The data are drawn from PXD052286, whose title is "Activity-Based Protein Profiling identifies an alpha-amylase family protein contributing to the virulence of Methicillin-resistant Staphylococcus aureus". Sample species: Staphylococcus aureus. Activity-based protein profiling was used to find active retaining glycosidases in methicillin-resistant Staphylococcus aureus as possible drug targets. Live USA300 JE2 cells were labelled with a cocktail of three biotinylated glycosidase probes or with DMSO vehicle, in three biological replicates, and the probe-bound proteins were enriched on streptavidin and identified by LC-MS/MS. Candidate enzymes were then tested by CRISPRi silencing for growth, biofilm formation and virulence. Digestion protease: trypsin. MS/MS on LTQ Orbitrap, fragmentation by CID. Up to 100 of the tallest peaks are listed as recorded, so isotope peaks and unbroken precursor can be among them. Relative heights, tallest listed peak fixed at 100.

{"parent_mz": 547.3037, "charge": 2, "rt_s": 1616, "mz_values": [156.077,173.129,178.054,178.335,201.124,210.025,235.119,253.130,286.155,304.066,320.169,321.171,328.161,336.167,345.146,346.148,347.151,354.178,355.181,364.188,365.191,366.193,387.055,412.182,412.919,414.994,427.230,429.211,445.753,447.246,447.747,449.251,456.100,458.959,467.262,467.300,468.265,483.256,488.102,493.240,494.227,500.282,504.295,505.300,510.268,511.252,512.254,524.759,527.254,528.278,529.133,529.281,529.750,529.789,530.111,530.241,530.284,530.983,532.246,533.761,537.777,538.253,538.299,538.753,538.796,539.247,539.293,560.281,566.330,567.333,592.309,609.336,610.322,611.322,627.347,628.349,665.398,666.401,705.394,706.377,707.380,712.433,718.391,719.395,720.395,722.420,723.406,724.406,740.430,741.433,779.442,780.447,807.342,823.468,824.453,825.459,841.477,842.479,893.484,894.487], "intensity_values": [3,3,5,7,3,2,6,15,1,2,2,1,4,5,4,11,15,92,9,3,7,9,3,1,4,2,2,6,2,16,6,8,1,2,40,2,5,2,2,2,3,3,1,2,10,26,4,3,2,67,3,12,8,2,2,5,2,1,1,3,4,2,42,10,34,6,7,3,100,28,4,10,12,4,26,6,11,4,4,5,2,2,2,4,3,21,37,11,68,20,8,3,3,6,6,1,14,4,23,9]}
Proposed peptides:
- SLNNVVLTPH | 0.99
Mods: none
Chemical formula: C48H80N14O15
Calculated mass: 1092.5928 Da
Cleavages seen: 8 of 9
Taxon: Staphylococcus aureus
Cleavage: one end was not made by the enzyme
Peak identities:
156.077 y1
253.130 y2
354.178 y3
467.262 y4
566.330 y5
665.398 y6
779.442 y7
893.484 y8
447.246 y8^2+
201.124 b2
429.211 b4
528.278 b5
627.347 b6
740.430 b7
841.477 b8
235.119 y2-H2O
336.167 y3-H2O
449.251 y4-H2O
412.182 b4-NH3
510.268 b5-H2O
511.252 b5-NH3
609.336 b6-H2O
610.322 b6-NH3
722.420 b7-H2O
723.406 b7-NH3
823.468 b8-H2O
824.453 b8-NH3
173.129 a2
500.282 a5
712.433 a7
538.299 parent-H2O^2+
328.161 NNV internal
427.230 NNVV internal
355.181 y3 13C
447.747 y8^2+ 13C
468.265 y4 13C
512.254 b5-NH3 13C
529.281 b5 13C
538.796 parent-H2O^2+ 13C
539.293 parent-H2O^2+ 13C2
567.333 y5 13C
611.322 b6-NH3 13C
628.349 b6 13C
666.401 y6 13C
724.406 b7-NH3 13C
741.433 b7 13C
780.447 y7 13C
825.459 b8-NH3 13C
842.479 b8 13C
894.487 y8 13C